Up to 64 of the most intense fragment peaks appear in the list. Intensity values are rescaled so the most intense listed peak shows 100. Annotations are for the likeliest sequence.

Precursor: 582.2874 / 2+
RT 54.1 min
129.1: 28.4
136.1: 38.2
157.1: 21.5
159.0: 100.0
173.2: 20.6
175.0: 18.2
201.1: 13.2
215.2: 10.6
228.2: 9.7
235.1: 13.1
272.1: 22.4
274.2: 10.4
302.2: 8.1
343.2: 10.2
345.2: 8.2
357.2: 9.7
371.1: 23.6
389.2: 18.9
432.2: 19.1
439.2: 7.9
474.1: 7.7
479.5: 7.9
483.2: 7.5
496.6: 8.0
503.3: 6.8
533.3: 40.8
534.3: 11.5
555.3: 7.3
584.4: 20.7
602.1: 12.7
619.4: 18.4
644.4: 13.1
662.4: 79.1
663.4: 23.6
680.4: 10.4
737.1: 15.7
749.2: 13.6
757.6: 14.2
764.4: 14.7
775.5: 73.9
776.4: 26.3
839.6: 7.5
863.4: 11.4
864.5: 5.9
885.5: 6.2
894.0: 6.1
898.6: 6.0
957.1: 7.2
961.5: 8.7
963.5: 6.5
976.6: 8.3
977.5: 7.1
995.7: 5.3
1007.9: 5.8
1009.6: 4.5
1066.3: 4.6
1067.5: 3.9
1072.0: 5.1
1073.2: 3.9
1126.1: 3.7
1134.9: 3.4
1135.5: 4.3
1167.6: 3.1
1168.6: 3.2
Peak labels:
- y2, 274.2
- y3, 345.2
- y4, 432.2
- y5, 533.3
- y6, 662.4
- y7, 775.5
- y8, 961.5
- b3, 389.2
- y1-H2O, 157.1
- y6-H2O, 644.4
- b3-H2O, 371.1
- a2 or y1, 175.0
- imm(W), 159.0
- y5 M+1, 534.3
- y6 M+1, 663.4
- y7 M+1, 776.4
First choice: DSWLETSAVR (confident)
Molecular formula: C50H78N14O18
Precursor mass error: -1.4 ppm
Intensity explained: 51%
Cleavages seen: 7 of 9
Source protein: A-kinase anchor protein 9 (Akap9, Q70FJ1)
Protein positions: 390-399
Species: Mus musculus
Precursor neutral mass: 1162.560 Da

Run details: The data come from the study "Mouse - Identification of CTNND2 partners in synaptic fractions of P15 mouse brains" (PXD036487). Sample species: Mus musculus. Proteolytic enzyme: trypsin. Mass spectrometer Orbitrap Fusion, fragmentation HCD. Fragment m/z values are accurate only to about 0.5.